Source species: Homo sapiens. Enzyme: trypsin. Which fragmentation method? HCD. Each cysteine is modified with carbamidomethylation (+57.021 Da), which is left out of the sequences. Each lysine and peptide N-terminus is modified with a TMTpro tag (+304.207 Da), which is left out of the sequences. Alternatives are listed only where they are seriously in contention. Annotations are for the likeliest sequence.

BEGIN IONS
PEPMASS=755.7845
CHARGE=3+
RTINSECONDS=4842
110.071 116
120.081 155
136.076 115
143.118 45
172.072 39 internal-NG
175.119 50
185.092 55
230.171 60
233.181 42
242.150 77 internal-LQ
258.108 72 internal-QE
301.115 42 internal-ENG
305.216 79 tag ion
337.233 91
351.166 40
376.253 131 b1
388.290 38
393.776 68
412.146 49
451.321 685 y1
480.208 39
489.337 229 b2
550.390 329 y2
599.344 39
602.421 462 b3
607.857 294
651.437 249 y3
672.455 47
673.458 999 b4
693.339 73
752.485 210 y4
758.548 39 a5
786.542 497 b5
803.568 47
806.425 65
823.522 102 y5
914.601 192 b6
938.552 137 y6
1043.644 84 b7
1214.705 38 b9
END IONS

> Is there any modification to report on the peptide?
Negative.

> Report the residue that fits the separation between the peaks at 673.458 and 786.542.
Gap of 113.084 observed, consistent with residue mass 113.084 for leucine or isoleucine (L/I).

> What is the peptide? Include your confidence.
#1 ALLALQENGLDATTVK (99%)

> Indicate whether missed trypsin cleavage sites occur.
Zero missed sites.